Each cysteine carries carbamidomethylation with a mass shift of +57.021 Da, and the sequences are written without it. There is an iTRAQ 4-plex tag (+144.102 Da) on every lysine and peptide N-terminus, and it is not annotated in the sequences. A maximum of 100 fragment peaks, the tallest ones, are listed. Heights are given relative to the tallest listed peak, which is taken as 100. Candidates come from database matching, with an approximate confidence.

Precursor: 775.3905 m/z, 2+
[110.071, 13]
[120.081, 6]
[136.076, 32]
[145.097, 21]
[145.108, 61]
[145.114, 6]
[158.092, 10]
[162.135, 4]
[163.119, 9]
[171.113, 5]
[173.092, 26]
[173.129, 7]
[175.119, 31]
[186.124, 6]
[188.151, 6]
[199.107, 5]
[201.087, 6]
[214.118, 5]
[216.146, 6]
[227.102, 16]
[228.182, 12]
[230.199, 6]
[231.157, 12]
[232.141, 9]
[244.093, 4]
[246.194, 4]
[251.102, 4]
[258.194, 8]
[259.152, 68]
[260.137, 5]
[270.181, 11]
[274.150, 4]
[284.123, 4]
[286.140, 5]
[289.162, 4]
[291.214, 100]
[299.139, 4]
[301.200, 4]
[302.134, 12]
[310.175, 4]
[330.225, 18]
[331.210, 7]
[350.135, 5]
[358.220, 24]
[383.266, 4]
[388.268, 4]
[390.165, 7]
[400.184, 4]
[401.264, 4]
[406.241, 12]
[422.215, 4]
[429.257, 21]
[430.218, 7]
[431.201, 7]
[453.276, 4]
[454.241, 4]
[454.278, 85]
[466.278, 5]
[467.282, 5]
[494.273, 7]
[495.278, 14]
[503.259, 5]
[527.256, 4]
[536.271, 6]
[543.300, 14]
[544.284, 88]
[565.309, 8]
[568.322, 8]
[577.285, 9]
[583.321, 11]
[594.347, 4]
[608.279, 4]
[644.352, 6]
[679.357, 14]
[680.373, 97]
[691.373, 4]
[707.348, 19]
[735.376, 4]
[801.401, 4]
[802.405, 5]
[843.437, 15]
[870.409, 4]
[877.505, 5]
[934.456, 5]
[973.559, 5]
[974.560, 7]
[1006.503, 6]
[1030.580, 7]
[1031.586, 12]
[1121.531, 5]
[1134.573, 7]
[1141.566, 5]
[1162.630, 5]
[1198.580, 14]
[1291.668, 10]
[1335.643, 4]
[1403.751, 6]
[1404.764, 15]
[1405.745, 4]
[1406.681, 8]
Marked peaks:
- y1 +K, 291.214
- y2 +Y, 454.278
- y3 +E, 583.321
- y4 +P, 680.373
- y5 +Y, 843.437
- y6 +Y, 1006.503
- y7 +D, 1121.531
- b1 +N, 259.152
- b2 +V, 358.220
- b3 +A, 429.257
- b4 +D, 544.284
- b5 +Y, 707.348
- b6 +Y, 870.409
- y3-H2O, 565.309
- b4-NH3, 527.256
- a1, 231.157
- a2, 330.225
- a3, 401.264
- a5, 679.357
- int VA, 171.113
- int PE-CO, 199.107
- int PE, 227.102
- int VAD, 286.140
- int ADY, 350.135
- int YPE, 390.165
- imm. Y, 136.076
- tag ion, 145.108
Plausible peptides:
- NVADYYPEYK, probability 99%
Chemical formula: C67[13C]6H104N14[15N]2O21; Monoisotopic mass: 1548.7704 Da; Intensity explained: 58%; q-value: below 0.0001; Neutral mass: 1548.766 Da

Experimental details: Source species: Mus musculus. Conditions of this sample: material: sperm; itraq mix: Cmtm4 knockout and wild type. Protein cleavage by trypsin. The instrument in this experiment was Q Exactive.